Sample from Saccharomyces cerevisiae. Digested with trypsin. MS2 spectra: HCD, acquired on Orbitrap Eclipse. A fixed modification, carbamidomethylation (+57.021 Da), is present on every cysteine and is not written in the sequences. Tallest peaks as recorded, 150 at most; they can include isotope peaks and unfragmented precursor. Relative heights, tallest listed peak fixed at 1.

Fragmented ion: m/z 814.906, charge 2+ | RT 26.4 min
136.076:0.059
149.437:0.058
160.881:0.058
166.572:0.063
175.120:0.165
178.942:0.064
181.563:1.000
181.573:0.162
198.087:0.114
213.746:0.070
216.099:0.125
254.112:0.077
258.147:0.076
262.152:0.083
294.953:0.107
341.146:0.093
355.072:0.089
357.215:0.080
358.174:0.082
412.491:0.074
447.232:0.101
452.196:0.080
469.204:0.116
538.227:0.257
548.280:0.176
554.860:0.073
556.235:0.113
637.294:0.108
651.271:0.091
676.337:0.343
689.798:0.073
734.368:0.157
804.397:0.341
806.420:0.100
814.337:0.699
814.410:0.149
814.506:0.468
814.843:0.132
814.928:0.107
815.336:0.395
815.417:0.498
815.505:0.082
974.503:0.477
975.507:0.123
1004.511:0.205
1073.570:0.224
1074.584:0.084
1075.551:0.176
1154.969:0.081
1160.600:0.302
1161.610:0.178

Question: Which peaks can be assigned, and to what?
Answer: 175.12 y1, 262.15 y2, 447.23 y4, 548.28 y5, 676.34 y7, 804.40 y8, 974.50 y9, 1073.57 y10, 1160.60 y11, 254.11 b3, 341.15 b4, 469.20 b5, 556.24 b6, 538.23 b6-H2O, 637.29 b7-H2O, 198.09 int. SQ-H2O, 216.10 int. SQ, 357.22 int. SVK[Acetyl], 358.17 int. AASQ, 975.51 y9 iso1, 1161.61 y11 iso1

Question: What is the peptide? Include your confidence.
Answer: [Gln->pyro-Glu]-QAASQSVK[Acetyl]QGATNASR
ID confidence: 0.99
Close rivals: n/a

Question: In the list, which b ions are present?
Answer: b3, b4, b5 and b6.

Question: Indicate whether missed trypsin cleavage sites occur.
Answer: No, none.

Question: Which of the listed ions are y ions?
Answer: y1, y2, y4, y5, y7, y8, y9, y10 and y11.

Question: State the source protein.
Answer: Mitochondrial import inner membrane translocase subunit TIM16 (PAM16, P42949), residues 27 to 42.